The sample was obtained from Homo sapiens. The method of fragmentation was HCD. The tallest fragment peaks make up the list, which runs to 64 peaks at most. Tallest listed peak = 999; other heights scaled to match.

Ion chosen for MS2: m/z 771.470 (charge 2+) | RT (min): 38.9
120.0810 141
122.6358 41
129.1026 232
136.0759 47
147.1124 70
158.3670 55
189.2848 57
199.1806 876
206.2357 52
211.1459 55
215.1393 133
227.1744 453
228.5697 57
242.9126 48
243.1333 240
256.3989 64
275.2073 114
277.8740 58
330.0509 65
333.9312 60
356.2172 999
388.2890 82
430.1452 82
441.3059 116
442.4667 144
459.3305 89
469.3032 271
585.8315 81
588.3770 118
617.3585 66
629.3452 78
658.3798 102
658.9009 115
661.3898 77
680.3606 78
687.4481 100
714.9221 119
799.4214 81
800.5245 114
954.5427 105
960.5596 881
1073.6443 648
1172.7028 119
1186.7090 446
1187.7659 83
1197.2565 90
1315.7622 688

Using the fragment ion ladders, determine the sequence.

The precursor, m/z 771.470 with charge state 2+, has neutral mass 1540.925 Da.

y series | from C-terminus | start H2O + H+ (19.018):
y1 147.1124: +128.0946 = K
y2 275.2073: +128.0949 = K
y3 388.2890: +113.0817 = L/I
y4 459.3305: +71.0415 = A
y5 588.3770: +129.0465 = E
y6 687.4481: +99.0711 = V
y7 800.5245: +113.0764 = L/I
y8 960.5596: +160.0351 = C(+57.02)
y9 1073.6443: +113.0847 = L/I
y10 1186.7090: +113.0647 = L/I
y11 1315.7622: +129.0532 = E
Spacing between the final y ion and MH+: 226.17 = possibly L/I + L/I

b ions in order from the N-terminus, measured from a proton (1.007):
b2 227.1744: +226.1671 = possibly L/I + L/I
b3 356.2172: +129.0428 = E
b4 469.3032: +113.0860 = L/I

Sequence with mass gaps: <226.1671>ELLC(cam)LVEALKK. Mass does not tell L from I, so L stands for either.

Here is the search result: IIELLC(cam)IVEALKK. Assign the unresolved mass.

II accounts for the 226.1671 gap (calc. 226.168).
The whole peptide comes to 1540.926 Da, against 1540.925 measured.

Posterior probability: 0.99
Annotated peaks:
m/z 356.2172: b3+
m/z 960.5596: y8+
m/z 199.1806: a2+
m/z 1315.7622: y11+
m/z 1073.6443: y9+
m/z 227.1744: b2+
m/z 1186.7090: y10+
m/z 469.3032: b4+
m/z 243.1333: IE internal
m/z 129.1026: y1-H2O+
m/z 215.1393: IE-CO internal
m/z 714.9221: y12++
m/z 588.3770: y5+
m/z 441.3059: a4+
m/z 800.5245: y7+
m/z 275.2073: y2+
m/z 658.3798: y11++
m/z 687.4481: y6+
m/z 459.3305: y4+
m/z 388.2890: y3+
m/z 147.1124: y1+